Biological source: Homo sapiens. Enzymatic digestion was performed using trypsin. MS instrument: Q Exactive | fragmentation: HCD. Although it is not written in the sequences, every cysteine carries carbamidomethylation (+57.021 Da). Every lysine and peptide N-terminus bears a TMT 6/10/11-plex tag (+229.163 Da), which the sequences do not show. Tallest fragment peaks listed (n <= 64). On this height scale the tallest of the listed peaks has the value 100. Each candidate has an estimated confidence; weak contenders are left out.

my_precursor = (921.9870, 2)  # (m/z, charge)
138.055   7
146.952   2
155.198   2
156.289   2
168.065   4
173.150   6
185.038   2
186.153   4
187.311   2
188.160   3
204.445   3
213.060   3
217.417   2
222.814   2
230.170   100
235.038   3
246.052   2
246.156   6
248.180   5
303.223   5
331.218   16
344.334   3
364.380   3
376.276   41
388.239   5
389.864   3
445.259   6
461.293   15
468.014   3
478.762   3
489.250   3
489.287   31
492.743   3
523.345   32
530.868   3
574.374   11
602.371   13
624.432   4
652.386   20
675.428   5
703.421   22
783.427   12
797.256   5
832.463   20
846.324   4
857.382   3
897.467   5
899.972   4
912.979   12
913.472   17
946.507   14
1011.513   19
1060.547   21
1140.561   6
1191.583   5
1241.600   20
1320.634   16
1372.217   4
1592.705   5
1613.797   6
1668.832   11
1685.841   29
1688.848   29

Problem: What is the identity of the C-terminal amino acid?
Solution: K (lysine).

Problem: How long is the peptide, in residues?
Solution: 12 residues.

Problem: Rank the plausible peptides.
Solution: TGTLTENNMEFK (99%)

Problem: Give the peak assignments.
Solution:
tag ion	230.17
y1	376.28
y2	523.35
b3	489.29
b5	703.42
b8	1060.55
b6	832.46
y8	1241.60
y3	652.39
y6	1011.51
parent-NH3²⁺	913.47
b1	331.22
b10	1320.63
a3	461.29
b7	946.51
b4	602.37
y4	783.43
parent-H2O²⁺	912.98
a4	574.37
y7	1140.56
y5	897.47
b2	388.24
a5	675.43
b9	1191.58
a1	303.22